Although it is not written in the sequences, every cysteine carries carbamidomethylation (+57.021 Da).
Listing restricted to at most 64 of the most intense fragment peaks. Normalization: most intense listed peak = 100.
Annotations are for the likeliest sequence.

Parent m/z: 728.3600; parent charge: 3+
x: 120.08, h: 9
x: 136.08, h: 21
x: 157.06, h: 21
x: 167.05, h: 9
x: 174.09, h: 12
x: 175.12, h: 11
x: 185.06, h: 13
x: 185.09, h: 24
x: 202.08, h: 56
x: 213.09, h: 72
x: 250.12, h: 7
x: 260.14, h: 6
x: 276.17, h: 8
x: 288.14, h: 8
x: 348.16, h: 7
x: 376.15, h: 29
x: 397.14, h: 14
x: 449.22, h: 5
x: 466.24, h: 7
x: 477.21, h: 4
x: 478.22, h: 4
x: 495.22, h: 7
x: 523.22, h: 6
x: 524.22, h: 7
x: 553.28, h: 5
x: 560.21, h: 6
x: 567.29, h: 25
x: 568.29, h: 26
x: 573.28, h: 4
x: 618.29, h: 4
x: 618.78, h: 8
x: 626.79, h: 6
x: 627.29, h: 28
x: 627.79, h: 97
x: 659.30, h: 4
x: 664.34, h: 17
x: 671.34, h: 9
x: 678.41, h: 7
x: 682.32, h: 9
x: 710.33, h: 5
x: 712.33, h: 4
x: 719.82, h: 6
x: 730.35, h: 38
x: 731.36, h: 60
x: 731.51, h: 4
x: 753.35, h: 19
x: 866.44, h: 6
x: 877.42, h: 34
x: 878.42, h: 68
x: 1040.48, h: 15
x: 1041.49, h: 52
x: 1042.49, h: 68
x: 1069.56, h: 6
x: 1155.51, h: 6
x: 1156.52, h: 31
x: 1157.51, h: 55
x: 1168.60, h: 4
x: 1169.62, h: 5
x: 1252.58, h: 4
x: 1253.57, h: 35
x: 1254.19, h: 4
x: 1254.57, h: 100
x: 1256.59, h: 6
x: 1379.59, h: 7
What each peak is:
m/z 175.12: y1
m/z 553.28: y4
m/z 682.32: y5
m/z 753.35: y6
m/z 866.44: y7
m/z 136.08: immonium Y
ID: ISVVQEYTPDGGALAEQYSR
Reliability: toss-up
Measured neutral mass: 2182.058 Da

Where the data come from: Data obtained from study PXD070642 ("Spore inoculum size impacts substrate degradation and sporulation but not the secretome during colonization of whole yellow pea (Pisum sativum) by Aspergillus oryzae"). Species listed for the study: Lathyrus oleraceus and Aspergillus oryzae RIB40. Recorded for this sample: material: aqueous extract of colonized pea; time: 7 days; medium: whole yellow pea (solid-state fermentation). Proteolytic enzyme: trypsin. Instrument of acquisition: Orbitrap Exploris 480.